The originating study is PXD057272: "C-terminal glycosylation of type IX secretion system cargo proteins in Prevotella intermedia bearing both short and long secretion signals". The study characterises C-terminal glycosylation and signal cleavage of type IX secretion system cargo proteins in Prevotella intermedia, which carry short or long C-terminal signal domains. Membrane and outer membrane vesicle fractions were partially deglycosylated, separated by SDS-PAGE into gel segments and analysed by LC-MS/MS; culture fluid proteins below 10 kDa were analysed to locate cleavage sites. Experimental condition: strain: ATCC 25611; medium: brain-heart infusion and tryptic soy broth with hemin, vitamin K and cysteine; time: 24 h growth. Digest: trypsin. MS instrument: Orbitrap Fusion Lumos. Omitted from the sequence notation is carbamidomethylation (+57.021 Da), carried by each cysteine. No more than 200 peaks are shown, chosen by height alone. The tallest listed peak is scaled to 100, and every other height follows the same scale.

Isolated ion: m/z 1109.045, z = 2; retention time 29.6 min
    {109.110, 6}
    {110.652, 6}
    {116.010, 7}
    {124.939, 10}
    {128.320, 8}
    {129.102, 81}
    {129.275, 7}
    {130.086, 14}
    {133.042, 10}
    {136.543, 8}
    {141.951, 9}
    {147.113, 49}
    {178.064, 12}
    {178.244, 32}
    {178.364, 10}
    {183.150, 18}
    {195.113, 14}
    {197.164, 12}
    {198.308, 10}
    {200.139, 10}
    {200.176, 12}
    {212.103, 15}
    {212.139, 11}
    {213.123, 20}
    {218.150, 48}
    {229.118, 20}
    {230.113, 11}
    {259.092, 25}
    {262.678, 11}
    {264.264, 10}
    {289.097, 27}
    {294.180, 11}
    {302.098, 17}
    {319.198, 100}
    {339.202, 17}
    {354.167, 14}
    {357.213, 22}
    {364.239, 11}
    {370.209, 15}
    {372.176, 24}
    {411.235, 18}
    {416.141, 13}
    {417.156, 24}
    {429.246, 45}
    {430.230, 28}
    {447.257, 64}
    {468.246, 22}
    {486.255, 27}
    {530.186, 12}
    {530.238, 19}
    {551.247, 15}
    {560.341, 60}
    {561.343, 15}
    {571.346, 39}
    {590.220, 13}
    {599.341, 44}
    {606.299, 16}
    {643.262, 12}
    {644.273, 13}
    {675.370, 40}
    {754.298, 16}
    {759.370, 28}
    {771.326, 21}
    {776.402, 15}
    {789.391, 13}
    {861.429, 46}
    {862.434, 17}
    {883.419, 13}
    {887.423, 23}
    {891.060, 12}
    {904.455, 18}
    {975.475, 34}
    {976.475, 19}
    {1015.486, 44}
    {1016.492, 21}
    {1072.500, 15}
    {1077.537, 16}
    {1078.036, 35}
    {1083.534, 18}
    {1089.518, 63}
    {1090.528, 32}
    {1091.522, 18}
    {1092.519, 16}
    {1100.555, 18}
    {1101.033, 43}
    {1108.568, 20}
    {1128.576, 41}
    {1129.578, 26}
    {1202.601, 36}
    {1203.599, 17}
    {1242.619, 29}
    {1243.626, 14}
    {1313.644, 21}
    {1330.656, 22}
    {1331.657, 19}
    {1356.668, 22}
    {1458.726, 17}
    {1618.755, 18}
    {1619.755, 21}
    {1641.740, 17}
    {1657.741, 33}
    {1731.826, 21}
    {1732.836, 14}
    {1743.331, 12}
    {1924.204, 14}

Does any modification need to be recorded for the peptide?
Modifications to report: none.

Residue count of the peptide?
Residues: 19.

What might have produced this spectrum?
KVEELCQQLNNGEDIQTAK
Probability correct: 99%

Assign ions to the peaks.
129.10 -> y1-H2O; 130.09 -> y1-NH3; 133.04 -> Imm-C(cam); 147.11 -> y1; 200.14 -> y2-H2O; 200.18 -> a2; 212.10 -> int QT-H2O; 218.15 -> y2; 229.12 -> int VE; 230.11 -> int QT; 259.09 -> int EE; 289.10 -> int CQ; 302.10 -> int GED; 319.20 -> y3; 339.20 -> b3-H2O; 354.17 -> int EEL-H2O; 357.21 -> b3; 370.21 -> int QQL; 372.18 -> int EEL; 416.14 -> int NGED; 417.16 -> int CQQ; 429.25 -> y4-H2O; 430.23 -> y4-NH3; 447.26 -> y4; 468.25 -> b4-H2O; 486.26 -> b4; 530.24 -> int LCQQ; 560.34 -> y5; 561.34 -> y5 isotope; 571.35 -> a5; 599.34 -> b5; 675.37 -> y6; 759.37 -> b6; 861.43 -> y8; 862.43 -> y8 isotope; 887.42 -> b7; 975.48 -> y9; 976.48 -> y9 isotope; 1015.49 -> b8; 1016.49 -> b8 isotope; 1072.50 -> y10-NH3; 1089.52 -> y10; 1090.53 -> y10 isotope; 1091.52 -> y10 2nd isotope; 1092.52 -> y10 3rd isotope; 1128.58 -> b9; 1129.58 -> b9 isotope; 1202.60 -> y11; 1203.60 -> y11 isotope; 1242.62 -> b10; 1243.63 -> b10 isotope; 1313.64 -> y12-NH3; 1330.66 -> y12; 1331.66 -> y12 isotope; 1356.67 -> b11; 1458.73 -> y13; 1618.76 -> y14; 1619.76 -> y14 isotope; 1657.74 -> b14; 1731.83 -> y15; 1732.84 -> y15 isotope

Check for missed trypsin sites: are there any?
1 (after K1).

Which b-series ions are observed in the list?
b3, b4, b5, b6, b7, b8, b9, b10, b11 and b14.

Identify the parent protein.
Chromosome (Plasmid) partitioning protein ParB (PI172_0561, A0AAD1BGP1), residues 229 to 247; number of other genes with the same peptide: 5.